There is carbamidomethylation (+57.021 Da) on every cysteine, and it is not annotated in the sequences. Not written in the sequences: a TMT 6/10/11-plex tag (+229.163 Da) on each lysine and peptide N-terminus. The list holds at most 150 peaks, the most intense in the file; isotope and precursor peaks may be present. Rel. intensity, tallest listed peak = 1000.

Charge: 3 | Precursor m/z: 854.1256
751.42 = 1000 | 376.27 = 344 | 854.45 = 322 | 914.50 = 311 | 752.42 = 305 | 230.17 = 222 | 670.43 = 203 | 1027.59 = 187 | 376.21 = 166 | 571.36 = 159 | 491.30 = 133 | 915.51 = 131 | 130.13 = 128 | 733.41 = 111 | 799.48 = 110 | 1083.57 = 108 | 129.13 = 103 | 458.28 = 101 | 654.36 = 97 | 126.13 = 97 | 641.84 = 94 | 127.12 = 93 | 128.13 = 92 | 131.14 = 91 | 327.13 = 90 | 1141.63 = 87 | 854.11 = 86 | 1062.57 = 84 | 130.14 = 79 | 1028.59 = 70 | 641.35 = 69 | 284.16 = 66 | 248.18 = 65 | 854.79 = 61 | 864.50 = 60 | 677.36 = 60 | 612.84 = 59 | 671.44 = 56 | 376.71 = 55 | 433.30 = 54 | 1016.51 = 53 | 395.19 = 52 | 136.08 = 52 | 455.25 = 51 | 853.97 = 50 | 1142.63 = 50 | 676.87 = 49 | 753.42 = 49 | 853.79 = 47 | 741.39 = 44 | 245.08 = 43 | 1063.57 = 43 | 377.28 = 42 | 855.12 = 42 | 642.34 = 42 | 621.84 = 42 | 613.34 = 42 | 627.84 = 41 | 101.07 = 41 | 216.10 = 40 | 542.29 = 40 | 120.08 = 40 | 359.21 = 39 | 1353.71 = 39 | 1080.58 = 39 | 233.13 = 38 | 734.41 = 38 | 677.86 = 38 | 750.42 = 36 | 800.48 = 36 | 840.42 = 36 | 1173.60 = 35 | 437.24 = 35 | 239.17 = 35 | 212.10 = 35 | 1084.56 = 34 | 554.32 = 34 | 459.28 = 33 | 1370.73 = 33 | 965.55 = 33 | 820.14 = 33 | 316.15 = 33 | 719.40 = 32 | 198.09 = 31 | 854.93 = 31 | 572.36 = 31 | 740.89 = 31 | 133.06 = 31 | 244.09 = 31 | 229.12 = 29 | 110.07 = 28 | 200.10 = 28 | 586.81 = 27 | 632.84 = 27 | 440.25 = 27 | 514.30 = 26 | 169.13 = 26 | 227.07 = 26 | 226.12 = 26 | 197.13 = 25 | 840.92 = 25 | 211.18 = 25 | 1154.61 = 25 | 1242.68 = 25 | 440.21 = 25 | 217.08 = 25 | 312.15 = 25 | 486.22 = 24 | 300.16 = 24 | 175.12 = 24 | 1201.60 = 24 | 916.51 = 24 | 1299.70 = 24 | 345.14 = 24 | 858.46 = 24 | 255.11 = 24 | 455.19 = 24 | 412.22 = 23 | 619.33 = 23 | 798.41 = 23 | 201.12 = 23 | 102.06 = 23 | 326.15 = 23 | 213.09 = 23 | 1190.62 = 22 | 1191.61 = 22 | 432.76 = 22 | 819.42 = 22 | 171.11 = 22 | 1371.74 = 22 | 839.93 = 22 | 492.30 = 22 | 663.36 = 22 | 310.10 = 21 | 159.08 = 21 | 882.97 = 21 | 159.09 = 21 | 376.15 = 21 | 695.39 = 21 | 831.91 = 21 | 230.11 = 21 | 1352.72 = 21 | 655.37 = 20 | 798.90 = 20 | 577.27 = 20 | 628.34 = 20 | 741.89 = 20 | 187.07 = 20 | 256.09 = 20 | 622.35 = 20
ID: EVLVEDLNTGAQD[-18.0106]TLPYDK [low] or EVLVEDLNT[-18.0106]GAQDTLPYDK [very low]
The fragments leave the site open.
Measured neutral mass: 2559.355 Da
Peak assignments for the first candidate: 101.07 imm(Q); 102.06 imm(E); 126.13 reporter; 127.12 reporter; 128.13 reporter; 129.13 reporter; 130.13 reporter; 130.14 reporter; 131.14 reporter; 136.08 imm(Y); 159.08 int TG; 198.09 int NT-H2O; 200.10 int AQ; 201.12 int VE-CO; 212.10 int TGA-H2O; 216.10 int NT; 217.08 int ED-CO; 227.07 int ED-H2O; 229.12 int VE; 230.11 int TGA; 230.17 cleaved tag; 245.08 int ED; 312.15 int D[-18.0106]TL; 327.13 int QD[-18.0106]T; 359.21 b1; 376.15 int PYD; 376.21 y4^2; 376.27 y1; 376.71 y4^2+i; 377.28 y1+i; 432.76 y5^2; 440.21 int QD[-18.0106]TL; 458.28 b2; 459.28 b2+i; 491.30 y2; 492.30 y2+i; 571.36 b3; 572.36 b3+i; 586.81 y8-H2O^2; 654.36 y3; 655.37 y3+i; 670.43 b4; 671.44 b4+i; 733.41 y4-H2O; 734.41 y4-H2O+i; 751.42 y4; 752.42 y4+i; 753.42 y4+2i; 799.48 b5; 800.48 b5+i; 864.50 y5; 914.50 b6; 915.51 b6+i; 916.51 b6+2i; 965.55 y6; 1027.59 b7; 1028.59 b7+i; 1062.57 y7; 1063.57 y7+i; 1141.63 b8; 1142.63 b8+i; 1173.60 y8-NH3; 1190.62 y8; 1191.61 y8+i; 1242.68 b9; 1299.70 b10; 1352.72 b11-H2O; 1353.71 b11-NH3; 1370.73 b11; 1371.74 b11+i

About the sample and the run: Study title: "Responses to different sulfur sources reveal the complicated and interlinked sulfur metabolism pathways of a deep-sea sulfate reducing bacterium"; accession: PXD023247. Sample origin: Oceanidesulfovibrio marinus. Sample conditions: run type: fraction series; strain: CS1; material: cells. enzyme=trypsin. Instrument: Q Exactive Plus; fragmentation: HCD.